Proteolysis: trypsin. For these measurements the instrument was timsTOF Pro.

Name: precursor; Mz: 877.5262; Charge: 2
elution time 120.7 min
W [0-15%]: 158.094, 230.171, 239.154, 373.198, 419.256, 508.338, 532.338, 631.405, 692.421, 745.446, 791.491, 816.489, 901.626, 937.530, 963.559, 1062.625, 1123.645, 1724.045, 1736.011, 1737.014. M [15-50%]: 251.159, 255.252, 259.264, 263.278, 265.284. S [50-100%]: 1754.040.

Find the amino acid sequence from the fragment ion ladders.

Converting the precursor at m/z 877.5262 (2+) to neutral mass gives 1753.038 Da.

y series (read from the C-terminus; start 19.018, water plus a proton):
y2 508.338: +489.320 = a gap that could be G + K(+304.21)
y4 692.421: +184.083 = a gap that could be P + S
y5 791.491: +99.070 = V
y(n) 1123.645: +332.154 = a stretch of undetermined residues
Subtracting the last y ion from MH+: 630.40 = a stretch of undetermined residues

b-ion ladder, read starting at the N-terminus, from a single proton (1.007):
b1 419.256: +418.249 = N with the terminal +304.21
b2 532.338: +113.082 = L/I
b3 631.405: +99.067 = V
b4 745.446: +114.041 = N
b5 816.489: +71.043 = A
b6 963.559: +147.070 = F
b7 1062.625: +99.066 = V

Together the steps give [TMTpro]-NLVNAFV[184.083][489.320], with each open stretch written as its mass. Leu and Ile weigh the same, so both are written L.

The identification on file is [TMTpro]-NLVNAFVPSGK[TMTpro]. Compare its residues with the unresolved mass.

- PS: calculated 184.085, observed 184.083
- GK[TMTpro]: calculated 489.324, observed 489.320
Calculated mass 1753.038 Da; observed 1753.038 Da.

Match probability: 99%
Marked peaks: 419.256 = b1, 508.338 = y2, 532.338 = b2, 631.405 = b3, 692.421 = y4, 745.446 = b4, 791.491 = y5, 816.489 = b5, 963.559 = b6, 1062.625 = b7, 1123.645 = y8, 1754.040 = precursor